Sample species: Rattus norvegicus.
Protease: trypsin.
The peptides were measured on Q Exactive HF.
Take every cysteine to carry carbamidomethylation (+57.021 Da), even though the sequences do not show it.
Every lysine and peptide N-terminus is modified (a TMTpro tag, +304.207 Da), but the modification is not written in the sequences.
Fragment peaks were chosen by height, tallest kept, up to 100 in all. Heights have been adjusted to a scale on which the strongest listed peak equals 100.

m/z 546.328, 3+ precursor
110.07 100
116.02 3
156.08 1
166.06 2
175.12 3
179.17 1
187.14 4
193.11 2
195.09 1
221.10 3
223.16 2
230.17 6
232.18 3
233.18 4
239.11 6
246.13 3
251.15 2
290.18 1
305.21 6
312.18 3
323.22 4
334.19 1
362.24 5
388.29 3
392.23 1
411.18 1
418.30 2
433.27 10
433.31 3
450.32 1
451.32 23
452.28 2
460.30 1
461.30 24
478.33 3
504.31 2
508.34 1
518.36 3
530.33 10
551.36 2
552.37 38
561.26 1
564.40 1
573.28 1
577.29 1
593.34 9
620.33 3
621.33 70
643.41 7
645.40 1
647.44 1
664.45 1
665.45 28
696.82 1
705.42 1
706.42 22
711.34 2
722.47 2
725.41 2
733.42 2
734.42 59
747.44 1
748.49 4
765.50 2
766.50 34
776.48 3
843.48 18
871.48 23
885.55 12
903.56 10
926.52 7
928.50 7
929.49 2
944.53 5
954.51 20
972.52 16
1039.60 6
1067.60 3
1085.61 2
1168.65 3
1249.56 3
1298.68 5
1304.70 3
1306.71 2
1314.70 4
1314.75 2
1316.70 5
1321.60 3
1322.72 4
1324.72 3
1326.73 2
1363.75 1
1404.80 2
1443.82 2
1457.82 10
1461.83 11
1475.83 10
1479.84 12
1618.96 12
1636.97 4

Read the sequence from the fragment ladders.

The precursor m/z of 546.328 at charge 3+ translates to a neutral mass of 1635.962 Da.

y-ion ladder, read starting at the C-terminus, from H2O plus a proton (19.018):
y1 451.32: +432.30 = K(+304.21)
y2 552.37: +101.05 = T
y3 665.45: +113.08 = L/I
y4 766.50: +101.05 = T
y5 903.56: +137.06 = H
What is left from the last y ion to MH+: 733.41 = an unassigned stretch

b series, read from the N-terminus, starting from a proton (1.007):
b1 362.24: +361.23 = G with the terminal +304.21
b2 461.30: +99.06 = V
b3 621.33: +160.03 = C(+57.02)
b4 734.42: +113.09 = L/I
b5 871.48: +137.06 = H
b6 972.52: +101.04 = T
b7 1085.61: +113.09 = L/I
Step from the last b ion to MH+ less water: 533.35 = a gap that could be K(+304.21) + T

Match = GVCIHTLTK, mass (calc.) = 1635.963 Da. The steps do not tell L from I, so the letters chosen there are not shown by the ladders.

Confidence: 0.99
Assignments: 110.07 = immonium H | 621.33 = b3 | 734.42 = b4 | 552.37 = y2 | 766.50 = y4 | 665.45 = y3 | 461.30 = b2 | 451.32 = y1 | 871.48 = b5 | 706.42 = a4 | 954.51 = b6-H2O | 843.48 = a5 | 972.52 = b6 | 885.55 = y5-H2O | 903.56 = y5 | 593.34 = a3 | 305.21 = tag ion | 239.11 = int. HT | 362.24 = b1 | 944.53 = a6 | 748.49 = y4-H2O | 1636.97 = p | 433.31 = a2 | 1168.65 = b8-H2O | 1067.60 = b7-H2O | 221.10 = int. HT-H2O | 1085.61 = b7 | 452.28 = y5++ | 251.15 = int. IH | 223.16 = int. IH-CO | 647.44 = y3-H2O | 411.18 = int. CIH